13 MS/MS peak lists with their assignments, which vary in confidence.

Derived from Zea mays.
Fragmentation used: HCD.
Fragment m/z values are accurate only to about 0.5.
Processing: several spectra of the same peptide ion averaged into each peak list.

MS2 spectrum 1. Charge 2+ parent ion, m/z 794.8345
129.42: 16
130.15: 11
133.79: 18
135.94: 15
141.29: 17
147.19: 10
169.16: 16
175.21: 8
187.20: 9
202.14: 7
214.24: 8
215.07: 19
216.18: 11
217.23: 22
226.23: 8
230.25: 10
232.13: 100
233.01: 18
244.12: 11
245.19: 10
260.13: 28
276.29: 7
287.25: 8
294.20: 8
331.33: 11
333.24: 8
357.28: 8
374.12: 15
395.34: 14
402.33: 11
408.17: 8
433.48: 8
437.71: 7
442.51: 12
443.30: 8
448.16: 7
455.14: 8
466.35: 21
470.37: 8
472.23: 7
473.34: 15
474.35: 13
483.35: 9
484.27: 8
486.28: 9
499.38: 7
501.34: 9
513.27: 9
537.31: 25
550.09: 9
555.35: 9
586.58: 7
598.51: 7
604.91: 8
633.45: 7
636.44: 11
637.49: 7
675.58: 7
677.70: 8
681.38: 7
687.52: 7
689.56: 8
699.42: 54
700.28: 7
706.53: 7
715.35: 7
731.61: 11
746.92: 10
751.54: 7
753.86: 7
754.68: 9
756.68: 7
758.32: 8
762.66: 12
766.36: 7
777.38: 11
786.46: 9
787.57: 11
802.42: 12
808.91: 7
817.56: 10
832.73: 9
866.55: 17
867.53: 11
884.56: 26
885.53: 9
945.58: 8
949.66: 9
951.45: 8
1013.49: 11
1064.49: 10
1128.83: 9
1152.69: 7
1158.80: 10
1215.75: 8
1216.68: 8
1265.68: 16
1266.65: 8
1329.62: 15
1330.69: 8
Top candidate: C(cam)VNSDFDDVAATM(ox)K (very strong, 99%)
Explained intensity: 29% | Stretches of unproven order: C1-V2, S4-D5
Annotated peaks: y1 (147.19), y2 (294.20), y3 (395.34), y4 (466.35), y5 (537.31), y6 (636.44), y7 (751.54), y8 (866.55), y9 (1013.49), y11 (1215.75), y12 (1329.62), b2 (260.13), b3 (374.12), y1-NH3 (130.15), y2-H2O (276.29), y4-H2O (448.16), b3-NH3 (357.28), a2 (232.13), y8 M+1 (867.53), y12 M+1 (1330.69)

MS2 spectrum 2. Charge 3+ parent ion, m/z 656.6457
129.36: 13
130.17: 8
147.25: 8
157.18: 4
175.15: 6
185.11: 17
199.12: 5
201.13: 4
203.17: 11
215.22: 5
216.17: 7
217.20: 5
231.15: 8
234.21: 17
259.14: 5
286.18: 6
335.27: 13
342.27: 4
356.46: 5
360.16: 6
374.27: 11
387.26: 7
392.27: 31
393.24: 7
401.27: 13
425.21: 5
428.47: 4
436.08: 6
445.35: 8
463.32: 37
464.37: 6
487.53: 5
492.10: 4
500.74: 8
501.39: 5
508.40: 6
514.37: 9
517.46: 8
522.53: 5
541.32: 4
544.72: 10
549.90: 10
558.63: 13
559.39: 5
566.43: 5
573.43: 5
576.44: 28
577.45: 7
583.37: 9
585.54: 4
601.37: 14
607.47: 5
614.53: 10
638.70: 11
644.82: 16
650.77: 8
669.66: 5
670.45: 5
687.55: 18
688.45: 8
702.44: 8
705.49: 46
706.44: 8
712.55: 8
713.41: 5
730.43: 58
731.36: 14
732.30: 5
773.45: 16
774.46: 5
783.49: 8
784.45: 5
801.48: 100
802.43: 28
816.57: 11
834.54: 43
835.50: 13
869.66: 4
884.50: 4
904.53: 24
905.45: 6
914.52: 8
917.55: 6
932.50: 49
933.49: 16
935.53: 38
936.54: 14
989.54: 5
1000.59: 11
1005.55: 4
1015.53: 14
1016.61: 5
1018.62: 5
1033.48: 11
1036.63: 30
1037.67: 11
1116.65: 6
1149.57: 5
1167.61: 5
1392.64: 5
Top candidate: ERDISEAMTTEELAGTSK (very strong, 99%)
Explained intensity: 70% | Stretches of unproven order: E1-R2
Annotated peaks: y1 (147.25), y2 (234.21), y3 (335.27), y4 (392.27), y5 (463.32), y6 (576.44), y7 (705.49), y8 (834.54), y9 (935.53), y10 (1036.63), y11 (1167.61), b2 (286.18), b3 (401.27), b3^2+ (201.13), b4 (514.37), b5 (601.37), b6 (730.43), b7 (801.48), b8 (932.50), b9 (1033.48), b9^2+ (517.46), b12 (1392.64), y2-H2O (216.17), y4-H2O (374.27), y5-H2O (445.35), y8-H2O (816.57), y9-H2O (917.55), y10-H2O (1018.62), b5-H2O (583.37), b7-H2O (783.49), b8-H2O (914.52), b9-H2O (1015.53), a6 (702.44), a7 (773.45), a8 (904.53), precursor-H2O^3+ (650.77), y4 M+1 (393.24), y5 M+1 (464.37), y6 M+1 (577.45), y7 M+1 (706.44), b6 M+1 (731.36), b7 M+1 (802.43), y8 M+1 (835.50), b8 M+1 (933.49), y9 M+1 (936.54), b9-H2O M+1 (1016.61), y10 M+1 (1037.67)

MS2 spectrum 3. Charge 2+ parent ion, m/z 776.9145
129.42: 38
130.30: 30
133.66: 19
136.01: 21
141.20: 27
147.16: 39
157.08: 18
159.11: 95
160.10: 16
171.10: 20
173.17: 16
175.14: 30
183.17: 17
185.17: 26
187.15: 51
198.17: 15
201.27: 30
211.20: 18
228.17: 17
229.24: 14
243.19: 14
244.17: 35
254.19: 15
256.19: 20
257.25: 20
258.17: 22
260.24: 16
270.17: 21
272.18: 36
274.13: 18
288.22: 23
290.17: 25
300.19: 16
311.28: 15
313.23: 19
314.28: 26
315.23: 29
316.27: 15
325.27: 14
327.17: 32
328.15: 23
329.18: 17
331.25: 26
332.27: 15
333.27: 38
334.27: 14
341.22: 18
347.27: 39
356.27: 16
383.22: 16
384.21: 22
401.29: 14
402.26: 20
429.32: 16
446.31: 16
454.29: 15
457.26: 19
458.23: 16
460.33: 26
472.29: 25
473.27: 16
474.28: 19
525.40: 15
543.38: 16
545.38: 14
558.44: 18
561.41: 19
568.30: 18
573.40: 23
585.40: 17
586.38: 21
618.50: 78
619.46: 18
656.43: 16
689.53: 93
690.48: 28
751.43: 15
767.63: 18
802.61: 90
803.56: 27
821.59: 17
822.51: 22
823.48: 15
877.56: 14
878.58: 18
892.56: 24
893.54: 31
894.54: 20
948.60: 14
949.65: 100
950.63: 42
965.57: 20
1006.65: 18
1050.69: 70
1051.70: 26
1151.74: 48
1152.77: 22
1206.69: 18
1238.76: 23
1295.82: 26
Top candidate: ADAGSTTFLAGTLSLK (very strong, 99%)
Explained intensity: 45% | Stretches of unproven order: A1-D2
Annotated peaks: y1 (147.16), y2 (260.24), y3 (347.27), y4 (460.33), y5 (561.41), y6 (618.50), y7 (689.53), y8 (802.61), y9 (949.65), y10 (1050.69), y11 (1151.74), y12 (1238.76), y13 (1295.82), b2 (187.15), b3 (258.17), b4 (315.23), b5 (402.26), b8 (751.43), b13 (1206.69), y2-NH3 (243.19), y5-H2O (543.38), b5-H2O (384.21), b7-H2O (586.38), a2 (159.11), y6 M+1 (619.46), y7 M+1 (690.48), y8 M+1 (803.56), y9 M+1 (950.63), y10 M+1 (1051.70), y11 M+1 (1152.77)

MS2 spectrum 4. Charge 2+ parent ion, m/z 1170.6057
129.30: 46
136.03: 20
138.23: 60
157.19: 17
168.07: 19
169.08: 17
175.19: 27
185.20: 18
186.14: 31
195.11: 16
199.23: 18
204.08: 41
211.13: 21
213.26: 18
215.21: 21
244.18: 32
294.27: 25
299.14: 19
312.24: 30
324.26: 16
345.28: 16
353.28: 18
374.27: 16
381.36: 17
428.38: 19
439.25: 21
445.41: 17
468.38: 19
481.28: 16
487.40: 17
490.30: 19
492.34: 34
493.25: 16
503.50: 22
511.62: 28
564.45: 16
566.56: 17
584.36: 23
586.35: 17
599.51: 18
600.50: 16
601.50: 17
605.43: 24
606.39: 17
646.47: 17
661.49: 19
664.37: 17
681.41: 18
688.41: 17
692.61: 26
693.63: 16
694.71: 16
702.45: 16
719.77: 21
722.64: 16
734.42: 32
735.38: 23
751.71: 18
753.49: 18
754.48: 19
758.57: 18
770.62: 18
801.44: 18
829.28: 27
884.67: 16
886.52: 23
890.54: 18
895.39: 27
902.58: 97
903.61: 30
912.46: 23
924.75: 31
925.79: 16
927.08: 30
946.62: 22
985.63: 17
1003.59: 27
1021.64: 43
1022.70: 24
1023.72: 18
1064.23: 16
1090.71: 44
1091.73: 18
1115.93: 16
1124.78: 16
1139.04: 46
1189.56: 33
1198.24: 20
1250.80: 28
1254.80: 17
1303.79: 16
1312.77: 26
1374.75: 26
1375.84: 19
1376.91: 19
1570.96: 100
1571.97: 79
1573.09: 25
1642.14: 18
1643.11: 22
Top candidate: ENGSPLTAPVANVSTPLSINSSGK (very strong, 99%)
Explained intensity: 32% | Stretches of unproven order: E1-N2, G3-A8, P9-V10, P16-S18, N20-S22, G23-K24
Annotated peaks: y2 (204.08), y5 (492.34), y6 (605.43), y9 (902.58), y10 (1003.59), y11 (1090.71), y12 (1189.56), y13 (1303.79), y14 (1374.75), y16 (1570.96), b2 (244.18), b13 (1250.80), y1-H2O (129.30), y2-H2O (186.14), y10-H2O (985.63), b7-H2O (681.41), b8-NH3 (753.49), y9 M+1 (903.61), y11 M+1 (1091.73), y14 M+1 (1375.84), y16 M+1 (1571.97)

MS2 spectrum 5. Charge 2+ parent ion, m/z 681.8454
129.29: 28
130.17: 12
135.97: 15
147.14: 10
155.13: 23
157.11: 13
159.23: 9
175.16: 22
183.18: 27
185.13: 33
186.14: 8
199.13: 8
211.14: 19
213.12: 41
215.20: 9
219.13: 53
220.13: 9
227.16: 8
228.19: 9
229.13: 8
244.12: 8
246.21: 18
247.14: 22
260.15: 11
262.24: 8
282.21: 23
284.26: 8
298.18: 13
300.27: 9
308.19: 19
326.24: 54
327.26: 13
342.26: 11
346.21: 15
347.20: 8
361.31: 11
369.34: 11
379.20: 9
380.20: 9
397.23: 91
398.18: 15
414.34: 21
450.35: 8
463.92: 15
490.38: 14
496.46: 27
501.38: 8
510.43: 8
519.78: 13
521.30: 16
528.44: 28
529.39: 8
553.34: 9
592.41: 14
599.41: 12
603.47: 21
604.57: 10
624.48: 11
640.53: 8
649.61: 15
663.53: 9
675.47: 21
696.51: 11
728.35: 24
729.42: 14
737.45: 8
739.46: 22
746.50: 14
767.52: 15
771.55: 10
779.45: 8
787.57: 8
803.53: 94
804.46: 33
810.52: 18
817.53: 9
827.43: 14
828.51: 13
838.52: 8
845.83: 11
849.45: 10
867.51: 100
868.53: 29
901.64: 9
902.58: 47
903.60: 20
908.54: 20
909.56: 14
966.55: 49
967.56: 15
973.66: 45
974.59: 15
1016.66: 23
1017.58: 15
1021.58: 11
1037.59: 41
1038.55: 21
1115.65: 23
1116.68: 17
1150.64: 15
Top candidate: DPIAVGAFAAM(ox)QR (very strong, 99%)
Explained intensity: 36% | Stretches of unproven order: D1-P2, M11-Q12
Annotated peaks: y1 (175.16), y3 (450.35), y4 (521.30), y5 (592.41), y6 (739.46), y7 (810.52), y8 (867.51), y9 (966.55), y10 (1037.59), y11 (1150.64), b2 (213.12), b3 (326.24), b4 (397.23), b5 (496.46), b6 (553.34), b8 (771.55), b3-H2O (308.19), b4-H2O (379.20), a2 (185.13), a3 (298.18), b7 or y12^2+ (624.48), b4 M+1 (398.18), y8 M+1 (868.53), y9 M+1 (967.56), y10 M+1 (1038.55)

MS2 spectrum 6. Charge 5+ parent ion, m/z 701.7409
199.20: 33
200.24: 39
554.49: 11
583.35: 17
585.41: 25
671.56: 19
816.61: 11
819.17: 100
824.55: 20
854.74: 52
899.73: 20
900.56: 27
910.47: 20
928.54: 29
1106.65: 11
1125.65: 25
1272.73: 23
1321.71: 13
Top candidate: EEAKPEEPKTEAPAEAAPEEVKDETPVPEETK (weak, 60%); or anything else (weak, 40%)
Annotated peaks: y8 (900.56), y11 (1272.73), y16^2+ (899.73), b8 (910.47), b15^2+ (819.17), b16^2+ (854.74), y5-H2O (585.41), b12-H2O (1321.71)

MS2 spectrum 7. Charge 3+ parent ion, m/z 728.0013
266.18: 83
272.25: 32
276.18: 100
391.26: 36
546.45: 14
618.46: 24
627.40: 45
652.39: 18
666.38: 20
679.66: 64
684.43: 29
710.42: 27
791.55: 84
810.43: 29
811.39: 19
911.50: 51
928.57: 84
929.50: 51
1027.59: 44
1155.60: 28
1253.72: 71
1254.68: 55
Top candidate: AGHTSDDGSTPEVHSTIVDEK (strong, 90%)
Explained intensity: 85% | Stretches of unproven order: A1-H3, T4-D7, G8-T10, P11-E12, S15-V18, E20-K21
Annotated peaks: y2 (276.18), y3 (391.26), y7 (791.55), y8 (928.57), y9 (1027.59), y11 (1253.72), y11^2+ (627.40), b3 (266.18), b7 (684.43), b12 (1155.60), y11-H2O^2+ (618.46), b7-H2O (666.38), b9-H2O (810.43), y8-NH3 or b10-H2O (911.50), b9-H2O M+1 (811.39), y8 M+1 (929.50), y11 M+1 (1254.68)

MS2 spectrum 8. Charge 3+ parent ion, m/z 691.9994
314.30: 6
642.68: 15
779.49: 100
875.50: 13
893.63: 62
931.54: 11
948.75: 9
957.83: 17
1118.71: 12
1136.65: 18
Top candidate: AAQLTETHSLENPSEYQR (weak, 60%); or anything else (weak, 40%)
Annotated peaks: y6 (779.49), y7 (893.63), y7-H2O (875.50), y16-H2O^2+ or y16-NH3^2+ (957.83)

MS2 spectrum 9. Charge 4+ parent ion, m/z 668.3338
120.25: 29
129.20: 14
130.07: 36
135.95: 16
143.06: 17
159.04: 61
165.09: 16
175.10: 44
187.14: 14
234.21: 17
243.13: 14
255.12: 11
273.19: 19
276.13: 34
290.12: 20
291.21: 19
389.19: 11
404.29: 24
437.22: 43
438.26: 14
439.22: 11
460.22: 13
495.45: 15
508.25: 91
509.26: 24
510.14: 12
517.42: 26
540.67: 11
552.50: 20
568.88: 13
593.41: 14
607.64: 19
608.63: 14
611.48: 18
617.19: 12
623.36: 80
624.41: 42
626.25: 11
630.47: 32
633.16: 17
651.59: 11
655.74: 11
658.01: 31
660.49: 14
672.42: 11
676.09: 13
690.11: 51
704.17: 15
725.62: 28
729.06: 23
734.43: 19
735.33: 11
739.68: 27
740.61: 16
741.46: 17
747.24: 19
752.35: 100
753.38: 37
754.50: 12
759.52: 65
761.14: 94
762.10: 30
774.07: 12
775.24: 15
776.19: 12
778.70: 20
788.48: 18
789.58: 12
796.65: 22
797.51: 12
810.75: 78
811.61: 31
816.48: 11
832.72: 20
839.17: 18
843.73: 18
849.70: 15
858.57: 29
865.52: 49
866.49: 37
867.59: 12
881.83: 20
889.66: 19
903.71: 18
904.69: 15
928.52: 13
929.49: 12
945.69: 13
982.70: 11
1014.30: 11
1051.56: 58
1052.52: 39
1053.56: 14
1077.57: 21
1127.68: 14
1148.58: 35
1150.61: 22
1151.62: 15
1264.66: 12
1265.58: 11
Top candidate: AAFQLLHM(ox)VLEHNVWLEDAFDR (very strong, 99%)
Explained intensity: 43% | Stretches of unproven order: F3-L6, V9-H12
Annotated peaks: y1 (175.10), y2 (290.12), y3 (437.22), y4 (508.25), y5 (623.36), y6 (752.35), y7 (865.52), y8 (1051.56), y9 (1150.61), y10 (1264.66), y15^2+ (945.69), y16^2+ (1014.30), b2 (143.06), b8 (928.52), b12^2+ (704.17), b13^2+ (761.14), b14^2+ (810.75), b15^2+ (903.71), y2-NH3 or b3-NH3 (273.19), imm(W) (159.04), y3 M+1 (438.26), y4 M+1 (509.26), y5 M+1 (624.41), y6 M+1 (753.38), y8 M+1 (1052.52), y9 M+1 (1151.62), y10 M+1 (1265.58)

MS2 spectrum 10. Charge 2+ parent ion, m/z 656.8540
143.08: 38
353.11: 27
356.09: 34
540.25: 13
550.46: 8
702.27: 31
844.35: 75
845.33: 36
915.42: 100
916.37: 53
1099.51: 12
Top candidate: AAAALAAAAEFAHK (strong, 90%)
Explained intensity: 86% | Stretches of unproven order: A4-L5, A9-K14
Annotated peaks: y6 (702.27), y8 (844.35), y9 (915.42), y11 (1099.51), y11^2+ (550.46), b2 (143.08), b7 (540.25), y8 M+1 (845.33), y9 M+1 (916.37)

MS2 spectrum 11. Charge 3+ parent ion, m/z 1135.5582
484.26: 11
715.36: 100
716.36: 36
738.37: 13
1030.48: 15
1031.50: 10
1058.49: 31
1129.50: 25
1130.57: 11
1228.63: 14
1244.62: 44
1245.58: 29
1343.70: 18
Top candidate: ELVNDLAM(ox)QVVAC(cam)PQVDYVSVDDIPESVVGK (weak, 60%); or anything else (weak, 40%)
Annotated peaks: y7 (715.36), y10 (1058.49), y12 (1244.62), y13 (1343.70), b9 (1030.48), b10 (1129.50), b11 (1228.63), b7-NH3 (738.37), y7 M+1 (716.36), b10 M+1 (1130.57), y12 M+1 (1245.58)

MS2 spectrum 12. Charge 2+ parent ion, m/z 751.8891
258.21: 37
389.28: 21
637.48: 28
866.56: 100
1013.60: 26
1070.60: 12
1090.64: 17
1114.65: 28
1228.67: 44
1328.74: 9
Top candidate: AQGRPLQDFTNQK (strong, 90%)
Explained intensity: 96% | Stretches of unproven order: A1-R4, P5-D8, Q12-K13
Annotated peaks: y3 (389.28), y5 (637.48), y9 (1090.64), b8 (866.56), b9 (1013.60), b10 (1114.65), b11 (1228.67), y2-NH3 (258.21), a12 (1328.74)

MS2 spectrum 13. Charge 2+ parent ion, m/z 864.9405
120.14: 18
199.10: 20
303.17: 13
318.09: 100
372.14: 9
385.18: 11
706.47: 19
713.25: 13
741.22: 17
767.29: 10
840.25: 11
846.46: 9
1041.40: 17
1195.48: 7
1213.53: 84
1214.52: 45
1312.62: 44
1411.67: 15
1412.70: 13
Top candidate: AFVVVGDC(cam)DGHVGLGVK (strong, 90%)
Explained intensity: 79% | Stretches of unproven order: A1-V3, G6-D7, C8-L14, G15-K17
Annotated peaks: y3 (303.17), y10 (1041.40), y12 (1213.53), y13 (1312.62), y14 (1411.67), y14^2+ (706.47), b3 (318.09), y12-H2O (1195.48), imm(F) (120.14), y12 M+1 (1214.52), y14 M+1 (1412.70)